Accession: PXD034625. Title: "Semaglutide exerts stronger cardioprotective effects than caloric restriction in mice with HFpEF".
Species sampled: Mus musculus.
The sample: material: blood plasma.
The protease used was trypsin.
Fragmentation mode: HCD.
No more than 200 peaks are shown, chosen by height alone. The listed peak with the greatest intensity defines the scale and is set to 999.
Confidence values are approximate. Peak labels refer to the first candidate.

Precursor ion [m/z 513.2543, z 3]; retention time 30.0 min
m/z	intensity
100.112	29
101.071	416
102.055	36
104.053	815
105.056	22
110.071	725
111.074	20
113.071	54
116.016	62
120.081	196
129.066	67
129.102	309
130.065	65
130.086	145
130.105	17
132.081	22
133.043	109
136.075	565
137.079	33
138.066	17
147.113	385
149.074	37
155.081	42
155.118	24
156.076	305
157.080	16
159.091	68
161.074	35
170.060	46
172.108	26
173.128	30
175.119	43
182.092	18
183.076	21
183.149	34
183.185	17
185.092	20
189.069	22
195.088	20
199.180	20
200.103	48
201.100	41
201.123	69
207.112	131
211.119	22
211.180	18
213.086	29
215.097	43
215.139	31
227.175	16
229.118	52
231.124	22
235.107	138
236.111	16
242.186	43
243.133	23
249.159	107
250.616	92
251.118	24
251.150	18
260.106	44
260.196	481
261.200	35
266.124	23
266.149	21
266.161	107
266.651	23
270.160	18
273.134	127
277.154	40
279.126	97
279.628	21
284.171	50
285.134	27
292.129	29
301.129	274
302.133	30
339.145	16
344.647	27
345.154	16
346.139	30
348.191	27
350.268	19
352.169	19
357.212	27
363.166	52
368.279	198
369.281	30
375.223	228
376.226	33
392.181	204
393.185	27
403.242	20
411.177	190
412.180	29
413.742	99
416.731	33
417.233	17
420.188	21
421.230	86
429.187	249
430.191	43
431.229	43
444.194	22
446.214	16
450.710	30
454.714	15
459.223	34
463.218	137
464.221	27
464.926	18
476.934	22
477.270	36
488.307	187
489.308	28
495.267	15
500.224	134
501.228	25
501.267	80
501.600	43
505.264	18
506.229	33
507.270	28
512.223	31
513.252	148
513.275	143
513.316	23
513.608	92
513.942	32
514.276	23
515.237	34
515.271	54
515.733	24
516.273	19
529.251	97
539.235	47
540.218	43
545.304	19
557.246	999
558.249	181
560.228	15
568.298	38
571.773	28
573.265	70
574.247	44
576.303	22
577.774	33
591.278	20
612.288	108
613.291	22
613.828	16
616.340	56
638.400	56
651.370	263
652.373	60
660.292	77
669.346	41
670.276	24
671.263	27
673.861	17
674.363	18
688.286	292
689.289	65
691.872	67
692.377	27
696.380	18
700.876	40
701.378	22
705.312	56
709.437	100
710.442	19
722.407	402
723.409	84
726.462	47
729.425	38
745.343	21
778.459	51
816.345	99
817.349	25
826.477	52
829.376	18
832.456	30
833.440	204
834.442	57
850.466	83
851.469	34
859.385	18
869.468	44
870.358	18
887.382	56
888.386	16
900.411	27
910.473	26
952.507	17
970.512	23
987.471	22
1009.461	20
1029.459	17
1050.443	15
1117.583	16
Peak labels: 147.113 -> y1 +K, 260.196 -> y2 +I, 375.223 -> y3 +D, 488.307 -> y4 +I, 651.370 -> y5 +Y, 722.407 -> y6 +A, 850.466 -> y7 +Q, 301.129 -> b2 +HY, 429.187 -> b3 +Q, 215.097 -> b3^2, 500.224 -> b4 +A, 250.616 -> b4^2, 557.246 -> b5 +G, 279.126 -> b5^2, 688.286 -> b6 +M, 344.647 -> b6^2, 816.345 -> b7 +Q, 887.382 -> b8 +A, 444.194 -> b8^2, 1050.443 -> b9 +Y, 129.102 -> y1-H2O, 130.086 -> y1-NH3, 242.186 -> y2-H2O, 357.212 -> y3-H2O, 832.456 -> y7-H2O, 833.440 -> y7-NH3, 416.731 -> y7-H2O^2, 411.177 -> b3-H2O, 539.235 -> b5-H2O, 540.218 -> b5-NH3, 670.276 -> b6-H2O, 671.263 -> b6-NH3, 870.358 -> b8-NH3, 573.265 -> b10-H2O^2, 273.134 -> a2, 529.251 -> a5, 660.292 -> a6, 859.385 -> a8, 513.252 -> precursor^3, 129.066 -> internal AG, 161.074 -> internal GM-CO, 172.108 -> internal QA-CO, 189.069 -> internal GM, 200.103 -> internal QA, 201.123 -> internal ID-CO, 207.112 -> internal AY-CO, 229.118 -> internal ID, 235.107 -> internal AY, 249.159 -> internal YI-CO, 260.106 -> internal MQ, 277.154 -> internal YI, 292.129 -> internal YQ, 348.191 -> internal AYI, 363.166 -> internal YQA, 392.181 -> internal YID, 420.188 -> internal YQAG, 463.218 -> internal AYID, 505.264 -> internal YIDI, 101.071 -> imm(Q), 104.053 -> imm(M), 110.071 -> imm(H), 136.075 -> imm(Y), 105.056 -> imm(M) iso1, 111.074 -> imm(H) iso1, 130.105 -> y1-H2O iso1, 137.079 -> imm(Y) iso1, 236.111 -> internal AY iso1, 251.118 -> b4^2 iso1, 261.200 -> y2 iso1, 279.628 -> b5^2 iso1, 302.133 -> b2 iso1, 376.226 -> y3 iso1, 393.185 -> internal YID iso1, 412.180 -> b3-H2O iso1, 417.233 -> y7-H2O^2 iso1, 430.191 -> b3 iso1, 464.221 -> internal AYID iso1, 489.308 -> y4 iso1, 501.228 -> b4 iso1, 558.249 -> b5 iso1, 652.373 -> y5 iso1, 689.289 -> b6 iso1, 723.409 -> y6 iso1, 817.349 -> b7 iso1, 834.442 -> y7-NH3 iso1, 851.469 -> y7 iso1, 888.386 -> b8 iso1
Peptide call: HYQAGMQAYIDIK (secure, 99%)
Modified residues: none | Elemental formula: C69H104N18O20S | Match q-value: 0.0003 | Organism: Mus musculus | Precursor neutral mass: 1536.741 Da | Residues whose order the peaks leave open: H1-Y2